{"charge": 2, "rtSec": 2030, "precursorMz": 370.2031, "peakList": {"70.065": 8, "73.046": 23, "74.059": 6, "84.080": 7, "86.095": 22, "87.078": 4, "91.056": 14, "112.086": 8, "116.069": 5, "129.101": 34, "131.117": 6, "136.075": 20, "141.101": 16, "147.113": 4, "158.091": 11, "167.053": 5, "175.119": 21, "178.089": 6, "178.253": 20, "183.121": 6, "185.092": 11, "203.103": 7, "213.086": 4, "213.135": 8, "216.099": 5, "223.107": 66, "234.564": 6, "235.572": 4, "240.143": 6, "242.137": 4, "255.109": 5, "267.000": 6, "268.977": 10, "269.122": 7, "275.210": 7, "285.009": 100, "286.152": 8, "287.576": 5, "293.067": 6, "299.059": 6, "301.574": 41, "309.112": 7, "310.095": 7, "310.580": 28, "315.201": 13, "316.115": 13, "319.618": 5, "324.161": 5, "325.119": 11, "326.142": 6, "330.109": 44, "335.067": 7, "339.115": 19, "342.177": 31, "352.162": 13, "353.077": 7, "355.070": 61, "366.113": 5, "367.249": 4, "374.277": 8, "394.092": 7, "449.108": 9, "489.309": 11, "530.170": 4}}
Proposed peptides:
1) KVSTTGF - probable, 85%
2) another sequence or form - unlikely, 15%
Error: +0.6 ppm; Neutral mass: 738.392 Da; Stretches of unproven order: K1-S3, G6-F7
Explained peaks:
- y2, 223.11
- b3, 315.20
- imm K-17, 84.08
- imm T, 74.06
- y3, 324.16

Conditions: Sample details: organism: Saccharomyces cerevisiae. Peptides were generated by digestion with trypsin. Precursors were fragmented using HCD.